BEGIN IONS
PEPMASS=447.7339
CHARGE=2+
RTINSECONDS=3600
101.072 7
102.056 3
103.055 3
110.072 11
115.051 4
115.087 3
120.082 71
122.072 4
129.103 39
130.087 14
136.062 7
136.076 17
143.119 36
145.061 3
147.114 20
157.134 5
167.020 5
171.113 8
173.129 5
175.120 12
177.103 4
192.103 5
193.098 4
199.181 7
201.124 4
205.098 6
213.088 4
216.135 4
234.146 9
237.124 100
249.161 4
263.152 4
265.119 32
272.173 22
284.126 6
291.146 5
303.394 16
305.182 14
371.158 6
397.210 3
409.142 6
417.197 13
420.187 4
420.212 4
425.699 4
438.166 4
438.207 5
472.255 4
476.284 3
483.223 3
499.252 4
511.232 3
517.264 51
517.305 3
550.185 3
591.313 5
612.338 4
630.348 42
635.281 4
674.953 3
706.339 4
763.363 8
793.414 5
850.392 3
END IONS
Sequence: TYLPDASK [almost certain, 99%]
Formula: C40H63N9O14
Error: +4.2 ppm
Explained intensity: 52%
Backbone bonds with an ion: 7 of 7
Source protein: GH02741p1 (CG9865(uORF1), B7YZN8)
Protein's organism: Drosophila melanogaster
Peak annotations: 147.114 -> y1 +K, 234.146 -> y2 +S, 305.182 -> y3 +A, 420.212 -> y4 +D, 517.264 -> y5 +P, 630.348 -> y6 +L, 793.414 -> y7 +Y, 397.210 -> y7 2+, 265.119 -> b2 +TY, 129.103 -> y1-H2O, 130.087 -> y1-NH3, 216.135 -> y2-H2O, 499.252 -> y5-H2O, 612.338 -> y6-H2O, 237.124 -> a2, 213.088 -> internal PD, 284.126 -> internal PDA, 371.158 -> internal PDAS, 136.076 -> immonium Y

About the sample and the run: This sample is of Drosophila melanogaster origin. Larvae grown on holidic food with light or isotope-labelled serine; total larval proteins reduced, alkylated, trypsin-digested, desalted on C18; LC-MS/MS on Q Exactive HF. The protease here was trypsin. Fragmentation used: HCD.